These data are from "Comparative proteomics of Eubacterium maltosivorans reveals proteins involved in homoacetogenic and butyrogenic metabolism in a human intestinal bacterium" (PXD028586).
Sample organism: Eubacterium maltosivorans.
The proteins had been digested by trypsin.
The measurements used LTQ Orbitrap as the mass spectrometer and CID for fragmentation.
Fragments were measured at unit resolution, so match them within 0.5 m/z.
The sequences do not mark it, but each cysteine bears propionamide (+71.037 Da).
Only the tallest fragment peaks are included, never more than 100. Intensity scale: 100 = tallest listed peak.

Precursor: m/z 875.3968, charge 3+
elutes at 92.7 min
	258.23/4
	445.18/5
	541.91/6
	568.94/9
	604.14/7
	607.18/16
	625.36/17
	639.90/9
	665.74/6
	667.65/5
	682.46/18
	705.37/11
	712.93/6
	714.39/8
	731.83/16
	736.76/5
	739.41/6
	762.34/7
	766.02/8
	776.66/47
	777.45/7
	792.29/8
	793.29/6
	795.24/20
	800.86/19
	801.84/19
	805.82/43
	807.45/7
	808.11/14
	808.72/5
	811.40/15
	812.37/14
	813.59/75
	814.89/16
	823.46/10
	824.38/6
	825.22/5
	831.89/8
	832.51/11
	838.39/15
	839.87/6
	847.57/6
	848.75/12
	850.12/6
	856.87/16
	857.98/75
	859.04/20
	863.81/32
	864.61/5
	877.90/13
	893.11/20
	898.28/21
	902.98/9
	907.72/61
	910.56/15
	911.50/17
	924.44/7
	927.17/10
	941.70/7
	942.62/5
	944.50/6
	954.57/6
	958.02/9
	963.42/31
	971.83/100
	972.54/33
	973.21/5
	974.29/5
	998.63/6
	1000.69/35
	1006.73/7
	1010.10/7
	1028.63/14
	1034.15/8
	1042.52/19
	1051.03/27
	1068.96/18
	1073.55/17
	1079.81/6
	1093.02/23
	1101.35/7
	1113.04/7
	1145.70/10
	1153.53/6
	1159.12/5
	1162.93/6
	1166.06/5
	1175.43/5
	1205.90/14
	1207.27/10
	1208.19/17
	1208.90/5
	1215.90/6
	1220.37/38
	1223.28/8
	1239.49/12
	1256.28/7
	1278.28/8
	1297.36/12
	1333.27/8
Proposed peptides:
  NAPIQESDHGIEMEYVEGTTFEK | 99%
Mods: none | Theoretical neutral mass: 2623.1748 Da | Precursor mass error: -2.4 ppm | Intensity explained: 37% | Bonds covered: 8 of 22 | Source protein: Methyltransferase domain-containing protein (CPZ25_009745, A0A4P9CA13) | Residues: 365-387 | Precursor neutral mass: 2623.169 Da | Residues whose order the peaks leave open: N1-A2, P3-I11, E12-E14, T19-E22
Ion assignments: 258.23 y2-H2O, 625.36 y5, 682.46 y6, 731.83 y12^2, 776.66 b14^2, 811.40 y7, 838.39 b8-NH3, 857.98 b15^2, 907.72 b16^2, 910.56 y8, 963.42 b17-H2O^2 or b17-NH3^2, 971.83 b17^2, 1000.69 b18^2, 1051.03 y18^2 or b19^2, 1073.55 y9, 1220.37 y21^2, 1239.49 b22^2